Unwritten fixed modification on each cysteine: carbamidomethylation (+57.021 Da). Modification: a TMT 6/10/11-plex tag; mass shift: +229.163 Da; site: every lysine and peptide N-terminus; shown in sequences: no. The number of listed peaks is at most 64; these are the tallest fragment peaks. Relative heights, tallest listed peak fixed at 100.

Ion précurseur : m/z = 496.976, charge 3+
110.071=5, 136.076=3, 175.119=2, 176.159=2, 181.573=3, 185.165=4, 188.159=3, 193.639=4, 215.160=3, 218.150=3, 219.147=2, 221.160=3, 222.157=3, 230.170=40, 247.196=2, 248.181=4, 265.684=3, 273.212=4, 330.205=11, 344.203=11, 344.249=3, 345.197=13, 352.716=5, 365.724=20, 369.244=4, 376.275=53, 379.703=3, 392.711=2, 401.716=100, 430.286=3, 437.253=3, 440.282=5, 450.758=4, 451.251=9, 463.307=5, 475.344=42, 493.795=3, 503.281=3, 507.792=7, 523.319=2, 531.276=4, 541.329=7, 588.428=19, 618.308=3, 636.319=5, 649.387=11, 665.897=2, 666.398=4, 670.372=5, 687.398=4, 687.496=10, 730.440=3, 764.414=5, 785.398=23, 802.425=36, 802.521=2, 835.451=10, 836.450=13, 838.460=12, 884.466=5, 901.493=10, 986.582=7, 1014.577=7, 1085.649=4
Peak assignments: y1 +K 376.275; y2 +V 475.344; y3 +L 588.428; y4 +V 687.496; y4^2 344.249; y5 +D 802.521; b1^2 +R 193.639; b4 +ATE 687.398; b4^2 344.203; b5 +D 802.425; b5^2 401.716; b6 +V 901.493; b6^2 451.251; b7 +L 1014.577; b7^2 507.792; y8-H2O 1085.649; b2-NH3 440.282; b3-NH3 541.329; b4-NH3 670.372; b5-NH3 785.398; b5-H2O^2 392.711; b6-NH3 884.466; a7 986.582; intact tag 230.170
Peptide matches: {"RATEDVLVK": "confident"}
Molecular formula: C60[13C]8H119N15[15N]2O19; Calculated monoisotopic mass: 1487.9077 Da; Share of listed intensity explained: 68%; Cleavages seen: 6 of 8; Organism: Mus musculus; Observed mass: 1487.906 Da

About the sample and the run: Organism: Mus musculus. The sample: strain: C57BL/6J background; material: hippocampus; time: postnatal day 20; extract: total proteome (phospho-enrichment flow-through), high-pH reversed-phase fraction; tmt mix: 5 control and 5 Ndr1/2 double knockout hippocampi; fraction: high-pH fraction 4. The protease used was trypsin. Instrument and fragmentation method: Orbitrap Eclipse, HCD.